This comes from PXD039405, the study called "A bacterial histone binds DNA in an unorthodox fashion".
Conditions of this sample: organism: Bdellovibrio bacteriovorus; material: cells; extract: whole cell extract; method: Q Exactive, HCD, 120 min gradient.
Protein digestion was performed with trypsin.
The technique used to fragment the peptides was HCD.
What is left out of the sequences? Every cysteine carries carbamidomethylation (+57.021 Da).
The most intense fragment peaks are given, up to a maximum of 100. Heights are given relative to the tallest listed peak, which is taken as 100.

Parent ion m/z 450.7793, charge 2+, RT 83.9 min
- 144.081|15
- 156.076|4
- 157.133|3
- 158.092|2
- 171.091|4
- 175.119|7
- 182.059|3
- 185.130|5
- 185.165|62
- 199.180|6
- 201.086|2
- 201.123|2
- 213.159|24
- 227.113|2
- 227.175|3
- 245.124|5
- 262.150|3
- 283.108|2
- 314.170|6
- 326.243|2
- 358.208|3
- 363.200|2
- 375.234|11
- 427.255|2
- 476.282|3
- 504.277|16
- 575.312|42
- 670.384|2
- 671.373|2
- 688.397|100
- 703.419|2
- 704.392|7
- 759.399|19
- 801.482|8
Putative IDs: {"VILAELSR": "99%"}
PTMs: none
Formula: C40H73N11O12
Monoisotopic mass: 899.5440 Da
Mass error: +0.0 ppm
Bonds covered: 7 of 7
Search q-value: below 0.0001
Source protein: NADH-quinone oxidoreductase subunit C/D (nuoC, Q6MIR5)
Location: 269-276
Protein's organism: Bdellovibrio bacteriovorus
Precursor neutral mass: 899.544 Da
Order not shown by the fragments: none
Ions assigned: {"688.40": "y(6)", "185.17": "a(2)", "575.31": "y(5)", "213.16": "b(2)", "504.28": "y(4)", "375.23": "y(3)", "801.48": "y(7)", "175.12": "y(1)", "199.18": "int. IL-CO", "314.17": "int. LAE", "245.12": "y(2)-NH3", "185.13": "int. LA", "157.13": "int. LA-CO", "227.18": "int. IL", "358.21": "y(3)-NH3", "262.15": "y(2)", "201.09": "int. AE", "158.09": "y(1)-NH3", "671.37": "y(6)-NH3", "326.24": "b(3)", "670.38": "y(6)-H2O", "427.26": "int. ILAE", "201.12": "int. LS"}